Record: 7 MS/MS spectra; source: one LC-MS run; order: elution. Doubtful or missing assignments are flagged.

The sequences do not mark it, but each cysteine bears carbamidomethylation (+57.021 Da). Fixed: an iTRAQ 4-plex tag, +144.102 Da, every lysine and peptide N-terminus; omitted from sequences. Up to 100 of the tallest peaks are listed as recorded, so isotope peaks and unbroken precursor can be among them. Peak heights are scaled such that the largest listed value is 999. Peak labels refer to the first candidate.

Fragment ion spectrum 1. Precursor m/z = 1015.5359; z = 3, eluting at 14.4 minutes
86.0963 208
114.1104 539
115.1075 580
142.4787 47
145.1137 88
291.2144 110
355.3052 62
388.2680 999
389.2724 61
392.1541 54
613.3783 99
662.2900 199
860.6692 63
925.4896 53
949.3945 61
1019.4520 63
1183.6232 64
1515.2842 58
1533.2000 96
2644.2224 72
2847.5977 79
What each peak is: 291.2144 -> y1, 388.2680 -> y2, 613.3783 -> y9^2, 662.2900 -> b4, 949.3945 -> b7, 1183.6232 -> y20-NH3^2, 86.0963 -> imm L/I, 114.1104 -> tag reporter, 115.1075 -> tag reporter, 389.2724 -> y2+i
Peptide matches:
* ICEDSAEILDSDVLDRPLNIMIPK, 60%

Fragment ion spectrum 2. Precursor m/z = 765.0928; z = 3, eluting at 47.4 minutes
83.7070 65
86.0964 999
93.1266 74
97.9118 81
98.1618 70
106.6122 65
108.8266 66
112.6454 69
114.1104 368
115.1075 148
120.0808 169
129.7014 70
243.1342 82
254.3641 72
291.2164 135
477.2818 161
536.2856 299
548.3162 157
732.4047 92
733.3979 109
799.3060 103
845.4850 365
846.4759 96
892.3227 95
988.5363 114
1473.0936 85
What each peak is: 291.2164 -> y1, 477.2818 -> y3, 548.3162 -> y4, 988.5363 -> y8, 536.2856 -> b3, 732.4047 -> b5, 845.4850 -> b6, 243.1342 -> int(IE), 86.0964 -> imm L/I, 120.0808 -> imm F, 114.1104 -> tag reporter, 115.1075 -> tag reporter
Peptide matches:
* YEVPVIIEAFPETLAGEK, 90%
PTMs: only the fixed ones

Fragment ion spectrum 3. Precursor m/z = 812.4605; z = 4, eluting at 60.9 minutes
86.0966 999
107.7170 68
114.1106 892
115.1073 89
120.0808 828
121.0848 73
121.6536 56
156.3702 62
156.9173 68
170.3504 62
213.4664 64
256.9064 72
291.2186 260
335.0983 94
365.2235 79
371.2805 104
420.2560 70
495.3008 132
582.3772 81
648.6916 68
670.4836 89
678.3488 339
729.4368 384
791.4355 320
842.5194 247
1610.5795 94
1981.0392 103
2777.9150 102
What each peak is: 291.2186 -> y1, 420.2560 -> y2, 678.3488 -> y5, 791.4355 -> y6, 371.2805 -> b2, 582.3772 -> b4, 729.4368 -> b5, 842.5194 -> b6, 86.0966 -> imm L/I, 120.0808 -> imm F, 114.1106 -> tag reporter, 115.1073 -> tag reporter, 121.0848 -> imm F+i
Peptide matches:
* LLPNFIFVANIESKDPQQIISGNEK, 90%
PTMs: only the fixed ones

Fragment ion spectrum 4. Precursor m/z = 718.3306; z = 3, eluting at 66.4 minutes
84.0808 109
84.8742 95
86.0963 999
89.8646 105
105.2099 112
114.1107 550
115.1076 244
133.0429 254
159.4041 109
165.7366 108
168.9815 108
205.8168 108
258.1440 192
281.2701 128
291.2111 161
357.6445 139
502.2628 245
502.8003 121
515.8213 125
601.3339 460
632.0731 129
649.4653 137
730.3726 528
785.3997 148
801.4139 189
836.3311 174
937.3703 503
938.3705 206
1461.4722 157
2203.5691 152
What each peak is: 836.3311 -> y6, 937.3703 -> y7, 502.2628 -> b3, 601.3339 -> b4, 730.3726 -> b5, 801.4139 -> b6, 86.0963 -> imm L/I, 133.0429 -> imm C(cam), 114.1107 -> tag reporter, 115.1076 -> tag reporter, 938.3705 -> y7+i
Peptide matches:
* DELVEAACALTCDWAER, 90%
PTMs: only the fixed ones

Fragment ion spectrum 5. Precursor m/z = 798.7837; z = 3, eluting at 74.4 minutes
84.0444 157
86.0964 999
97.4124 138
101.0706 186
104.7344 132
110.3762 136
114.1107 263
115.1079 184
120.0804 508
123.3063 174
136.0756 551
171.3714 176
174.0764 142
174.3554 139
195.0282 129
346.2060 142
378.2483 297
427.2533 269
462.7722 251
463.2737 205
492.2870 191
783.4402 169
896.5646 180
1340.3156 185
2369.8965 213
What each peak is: 378.2483 -> y2, 492.2870 -> y3, 427.2533 -> b6^2, 462.7722 -> b7^2, 84.0444 -> imm E-H2O, 86.0964 -> imm L/I, 101.0706 -> imm Q, 120.0804 -> imm F, 136.0756 -> imm Y, 114.1107 -> tag reporter, 115.1079 -> tag reporter, 463.2737 -> b7^2+i
Peptide matches:
* RPVVEQALYQFSNLLNSK, 60%

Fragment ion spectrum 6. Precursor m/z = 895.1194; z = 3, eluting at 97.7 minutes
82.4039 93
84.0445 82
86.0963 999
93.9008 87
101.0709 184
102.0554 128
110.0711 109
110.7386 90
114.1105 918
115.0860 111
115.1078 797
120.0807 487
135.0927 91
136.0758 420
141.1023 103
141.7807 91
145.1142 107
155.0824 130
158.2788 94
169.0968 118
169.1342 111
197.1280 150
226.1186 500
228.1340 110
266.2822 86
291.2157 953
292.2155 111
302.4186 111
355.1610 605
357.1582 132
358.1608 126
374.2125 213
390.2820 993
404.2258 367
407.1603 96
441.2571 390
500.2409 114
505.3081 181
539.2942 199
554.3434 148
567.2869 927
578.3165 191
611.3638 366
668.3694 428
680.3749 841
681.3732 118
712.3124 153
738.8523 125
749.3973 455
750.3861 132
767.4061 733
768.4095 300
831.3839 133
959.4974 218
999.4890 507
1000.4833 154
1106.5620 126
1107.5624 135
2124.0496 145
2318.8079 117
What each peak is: 291.2157 -> y1, 390.2820 -> y2, 505.3081 -> y3, 668.3694 -> y4, 959.4974 -> y6, 1106.5620 -> y7, 404.2258 -> b3, 567.2869 -> b4, 680.3749 -> b5, 767.4061 -> b6, 749.3973 -> b6-H2O, 539.2942 -> a4, 226.1186 -> int(PQ), 355.1610 -> int(PQE), 358.1608 -> int(LED), 712.3124 -> int(PQELED), 84.0445 -> imm E-H2O, 86.0963 -> imm L/I, 101.0709 -> imm Q, 102.0554 -> imm E, 120.0807 -> imm F, 136.0758 -> imm Y, 114.1105 -> tag reporter, 115.1078 -> tag reporter, 681.3732 -> b5+i, 768.4095 -> b6+i, 1107.5624 -> y7+i
Peptide matches:
* STAYLSPQELEDVFYQYDVK, 99%
PTMs: only the fixed ones

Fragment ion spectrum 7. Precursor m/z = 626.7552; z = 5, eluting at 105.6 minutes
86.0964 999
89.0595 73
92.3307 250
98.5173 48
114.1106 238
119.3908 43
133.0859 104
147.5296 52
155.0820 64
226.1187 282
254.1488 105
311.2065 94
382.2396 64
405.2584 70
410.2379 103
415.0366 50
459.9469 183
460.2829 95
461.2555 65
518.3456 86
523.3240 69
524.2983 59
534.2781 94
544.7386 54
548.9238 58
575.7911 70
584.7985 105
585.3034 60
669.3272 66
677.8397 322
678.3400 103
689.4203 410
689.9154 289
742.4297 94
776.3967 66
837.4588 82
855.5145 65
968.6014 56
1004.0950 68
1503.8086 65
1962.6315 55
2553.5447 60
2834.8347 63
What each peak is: 405.2584 -> y2, 518.3456 -> y3, 742.4297 -> y5, 855.5145 -> y6, 968.6014 -> y7, 689.4203 -> y12^2, 459.9469 -> y12^3, 524.2983 -> b3, 837.4588 -> b6, 534.2781 -> b8^2, 584.7985 -> b9^2, 677.8397 -> b11^2, 575.7911 -> b9-H2O^2, 155.0820 -> int(PG), 226.1187 -> int(PGA), 410.2379 -> int(PGAIA), 523.3240 -> int(PGAIAL), 86.0964 -> imm L/I, 114.1106 -> tag reporter, 460.2829 -> y12^3+i, 585.3034 -> b9^2+i, 678.3400 -> b11^2+i
Peptide matches:
* LEHIEATETEGITALPGAIALLSHLNK, 90%
PTMs: only the fixed ones

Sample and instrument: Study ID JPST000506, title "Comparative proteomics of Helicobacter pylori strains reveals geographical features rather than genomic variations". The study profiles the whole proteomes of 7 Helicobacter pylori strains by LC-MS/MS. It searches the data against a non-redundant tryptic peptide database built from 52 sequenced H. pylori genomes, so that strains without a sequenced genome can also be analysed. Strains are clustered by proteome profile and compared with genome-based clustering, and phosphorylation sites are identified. The sample: organism: Helicobacter pylori. The proteins had been digested by trypsin.